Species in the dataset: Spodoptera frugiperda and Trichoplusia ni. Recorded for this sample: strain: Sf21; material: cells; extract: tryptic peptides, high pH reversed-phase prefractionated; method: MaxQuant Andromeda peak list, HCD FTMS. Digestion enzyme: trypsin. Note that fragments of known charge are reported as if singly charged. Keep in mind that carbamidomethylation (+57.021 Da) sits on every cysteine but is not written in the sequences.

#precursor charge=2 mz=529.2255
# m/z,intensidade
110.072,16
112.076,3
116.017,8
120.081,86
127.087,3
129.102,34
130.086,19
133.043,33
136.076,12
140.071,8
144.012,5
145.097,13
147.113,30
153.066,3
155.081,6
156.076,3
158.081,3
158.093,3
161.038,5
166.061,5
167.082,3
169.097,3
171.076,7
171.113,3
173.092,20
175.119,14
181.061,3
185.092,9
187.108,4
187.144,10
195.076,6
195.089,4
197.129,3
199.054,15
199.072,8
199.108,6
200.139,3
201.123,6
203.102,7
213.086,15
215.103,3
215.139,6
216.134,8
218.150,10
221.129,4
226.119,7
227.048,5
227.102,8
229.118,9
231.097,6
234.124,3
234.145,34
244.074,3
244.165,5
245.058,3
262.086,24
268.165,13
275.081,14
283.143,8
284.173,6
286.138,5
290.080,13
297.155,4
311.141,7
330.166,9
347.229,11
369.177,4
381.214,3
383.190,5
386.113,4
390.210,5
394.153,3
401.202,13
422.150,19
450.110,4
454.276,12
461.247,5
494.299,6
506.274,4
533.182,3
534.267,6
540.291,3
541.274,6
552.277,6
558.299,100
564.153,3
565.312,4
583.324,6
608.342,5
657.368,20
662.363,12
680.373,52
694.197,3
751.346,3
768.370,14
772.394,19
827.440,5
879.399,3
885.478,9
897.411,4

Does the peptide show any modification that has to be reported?
No modification to report.

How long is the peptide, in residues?
Residues: 8.

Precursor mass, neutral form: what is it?
Multiplying (m/z − 1.00728) by 2 gives a neutral mass of 1056.436 Da.

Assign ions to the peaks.
y1 +K at 147.113; y2 +S at 234.145; y3 +L at 347.229; y4 +F at 494.299; y5 +N at 608.342; y6 +C at 768.370; y7 +E at 897.411; b2 +CE at 290.080; b3 +C at 450.110; b4 +N at 564.153; y1-H2O at 129.102; y1-NH3 at 130.086; y2-H2O at 216.134; y6-NH3 at 751.346; y7-H2O at 879.399; b5-NH3 at 694.197; a1 at 133.043; a2 at 262.086; CNF internal at 422.150; F immonium at 120.081

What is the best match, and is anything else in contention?
CECNFLSK
Confidence: 99%

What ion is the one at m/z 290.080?
m/z 290.080 is identified as b2, representing the first 2 residues (CE), charge 1+.

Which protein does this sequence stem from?
Exosome complex component RRP46 (LOC118275410, A0A9R0EPN0, Spodoptera frugiperda), residues 18 to 25 (not unique: other genes encoding it, 1).